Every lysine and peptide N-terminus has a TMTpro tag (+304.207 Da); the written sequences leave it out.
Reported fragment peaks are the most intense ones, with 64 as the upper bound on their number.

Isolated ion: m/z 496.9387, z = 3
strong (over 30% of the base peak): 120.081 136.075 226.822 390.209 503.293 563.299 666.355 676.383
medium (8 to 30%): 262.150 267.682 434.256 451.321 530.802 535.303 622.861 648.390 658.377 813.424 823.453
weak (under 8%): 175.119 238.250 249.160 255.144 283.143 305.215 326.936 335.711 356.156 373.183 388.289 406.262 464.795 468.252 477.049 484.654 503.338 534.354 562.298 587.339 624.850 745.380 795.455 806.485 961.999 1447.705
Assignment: EELFYLQSR
Confidence in the match: 0.95
Precursor mass error: -0.1 ppm
Share of listed intensity explained: 73%
Backbone bonds with an ion: 8 of 8
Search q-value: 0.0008
Source protein: Transport protein involved in the [Fe-S] cluster assembly (sufD, Q6MRA4)
Protein's organism: Bdellovibrio bacteriovorus
Order not fixed by the main ion series: none
Assigned peaks: 120.08 -> immonium F | 136.08 -> immonium Y | 175.12 -> y1 | 262.15 -> y2 | 305.22 -> whole tag | 373.18 -> y3-17 | 390.21 -> y3 | 406.26 -> a1 | 434.26 -> b1 | 503.29 -> y4 | 535.30 -> a2 | 563.30 -> b2 | 648.39 -> a3 | 658.38 -> b3-18 | 666.36 -> y5 | 676.38 -> b3 | 795.46 -> a4 | 813.42 -> y6 | 823.45 -> b4

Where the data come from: Taxon: Bdellovibrio bacteriovorus HD100. Recorded for this sample: strain: HD100 and K-12 MG1655; material: cell pellet; genotype: wild type; medium: Ca/HEPES buffer. The protein sample was treated with trypsin for digestion. Instrument for these spectra: Orbitrap Fusion Lumos.